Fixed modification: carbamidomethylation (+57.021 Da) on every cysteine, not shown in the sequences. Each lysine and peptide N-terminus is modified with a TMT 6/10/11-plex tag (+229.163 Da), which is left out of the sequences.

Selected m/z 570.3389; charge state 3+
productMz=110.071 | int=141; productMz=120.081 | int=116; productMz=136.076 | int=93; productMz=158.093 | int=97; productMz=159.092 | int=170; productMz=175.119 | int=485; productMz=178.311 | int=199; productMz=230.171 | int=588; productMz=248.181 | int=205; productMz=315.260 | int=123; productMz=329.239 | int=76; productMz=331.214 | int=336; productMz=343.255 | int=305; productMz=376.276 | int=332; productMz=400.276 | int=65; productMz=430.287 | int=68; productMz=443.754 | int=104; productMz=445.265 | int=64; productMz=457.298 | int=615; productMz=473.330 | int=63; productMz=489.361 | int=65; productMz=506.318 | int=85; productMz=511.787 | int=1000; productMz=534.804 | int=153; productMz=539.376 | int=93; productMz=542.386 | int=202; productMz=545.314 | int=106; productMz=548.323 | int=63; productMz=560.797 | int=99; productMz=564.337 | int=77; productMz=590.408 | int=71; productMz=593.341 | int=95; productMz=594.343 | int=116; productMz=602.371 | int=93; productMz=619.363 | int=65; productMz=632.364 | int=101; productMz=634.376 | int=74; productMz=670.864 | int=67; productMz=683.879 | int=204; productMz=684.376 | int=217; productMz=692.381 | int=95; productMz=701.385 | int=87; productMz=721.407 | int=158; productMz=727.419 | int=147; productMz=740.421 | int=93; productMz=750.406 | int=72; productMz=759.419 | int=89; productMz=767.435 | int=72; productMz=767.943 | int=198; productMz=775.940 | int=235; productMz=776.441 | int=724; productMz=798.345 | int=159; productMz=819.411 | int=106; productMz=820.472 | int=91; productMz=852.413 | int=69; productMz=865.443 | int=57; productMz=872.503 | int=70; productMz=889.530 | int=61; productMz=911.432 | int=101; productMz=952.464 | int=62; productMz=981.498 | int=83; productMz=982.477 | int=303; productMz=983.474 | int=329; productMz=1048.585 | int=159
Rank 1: IYQSVIDKER (confidence 65%) or IYQSVLDKER (confidence 35%)
Leucine and isoleucine cannot be told apart here.
Precursor neutral mass: 1707.995 Da
Fragment assignments under the best match: 136.076 = Imm-Y | 158.093 = y1-NH3 | 175.119 = y1 | 230.171 = intact tag | 315.260 = a1 | 331.214 = y3^2+ | 343.255 = b1 | 445.265 = y5^2+ | 506.318 = b2 | 564.337 = p-H2O^3+ | 593.341 = y8-H2O^2+ | 634.376 = b3 | 683.879 = y9^2+ | 684.376 = y9^2+ M+1 | 721.407 = b4 | 759.419 = y4-NH3 | 767.943 = b9^2+ | 776.441 = y4 | 820.472 = b5 | 872.503 = y5-NH3 | 889.530 = y5 | 1048.585 = b7

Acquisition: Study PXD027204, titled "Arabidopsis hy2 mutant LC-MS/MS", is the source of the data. The specimen is from Arabidopsis thaliana. Recorded for this sample: strain: Col-4; material: seedlings; genotype: wild type; medium: half-strength Murashige and Skoog, 1% sucrose, agar; fraction: 5. enzyme=trypsin. Measured on Orbitrap Fusion Lumos (HCD).